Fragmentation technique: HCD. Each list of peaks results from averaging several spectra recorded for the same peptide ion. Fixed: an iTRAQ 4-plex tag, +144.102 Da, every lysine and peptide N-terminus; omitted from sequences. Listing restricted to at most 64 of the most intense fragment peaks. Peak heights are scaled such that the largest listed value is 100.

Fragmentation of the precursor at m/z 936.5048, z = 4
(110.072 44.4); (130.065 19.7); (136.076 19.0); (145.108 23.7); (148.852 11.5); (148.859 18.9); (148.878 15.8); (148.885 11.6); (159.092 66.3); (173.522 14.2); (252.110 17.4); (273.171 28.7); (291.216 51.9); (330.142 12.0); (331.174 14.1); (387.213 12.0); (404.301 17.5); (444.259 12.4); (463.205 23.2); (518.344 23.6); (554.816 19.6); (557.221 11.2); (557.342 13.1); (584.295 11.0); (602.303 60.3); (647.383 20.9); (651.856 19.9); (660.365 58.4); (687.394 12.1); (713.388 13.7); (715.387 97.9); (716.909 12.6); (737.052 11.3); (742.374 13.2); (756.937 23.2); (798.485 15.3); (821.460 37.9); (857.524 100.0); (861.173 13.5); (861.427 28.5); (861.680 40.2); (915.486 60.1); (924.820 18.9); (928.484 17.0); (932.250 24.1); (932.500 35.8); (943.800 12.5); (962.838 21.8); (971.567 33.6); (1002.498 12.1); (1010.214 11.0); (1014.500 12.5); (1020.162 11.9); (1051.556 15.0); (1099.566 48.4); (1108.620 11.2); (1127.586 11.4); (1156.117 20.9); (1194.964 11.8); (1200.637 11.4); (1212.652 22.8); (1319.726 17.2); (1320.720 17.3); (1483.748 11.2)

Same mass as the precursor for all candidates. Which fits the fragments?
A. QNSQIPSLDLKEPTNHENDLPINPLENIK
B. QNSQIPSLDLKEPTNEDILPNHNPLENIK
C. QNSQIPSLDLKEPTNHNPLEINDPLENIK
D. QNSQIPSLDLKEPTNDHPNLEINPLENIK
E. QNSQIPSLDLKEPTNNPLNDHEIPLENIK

(B)

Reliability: 99%
Assigned peaks: 291.216 -> y1; 404.301 -> y2; 518.344 -> y3; 647.383 -> y4; 857.524 -> y6; 971.567 -> y7; 1108.620 -> y8; 554.816 -> y8++; 1319.726 -> y10; 660.365 -> y10++; 716.909 -> y11++; 1051.556 -> y17++; 1010.214 -> y24+++; 273.171 -> b1; 387.213 -> b2; 602.303 -> b4; 715.387 -> b5; 1127.586 -> b9; 756.937 -> b11++; 821.460 -> b12++; 1099.566 -> b17++; 1156.117 -> b18++; 1212.652 -> b19++; 924.820 -> b22+++; 962.838 -> b23+++; 651.856 -> y10-NH3++; 584.295 -> b4-H2O; 687.394 -> a5; 932.250 -> precursor-NH3++++; 252.110 -> internal NH; 330.142 -> internal NSQ; 463.205 -> internal PNHN; 557.221 -> internal PTNED; 798.485 -> internal PSLDLK; 110.072 -> imm(H); 145.108 -> cleaved tag; 932.500 -> precursor-NH3++++ M+1; 1320.720 -> y10 M+1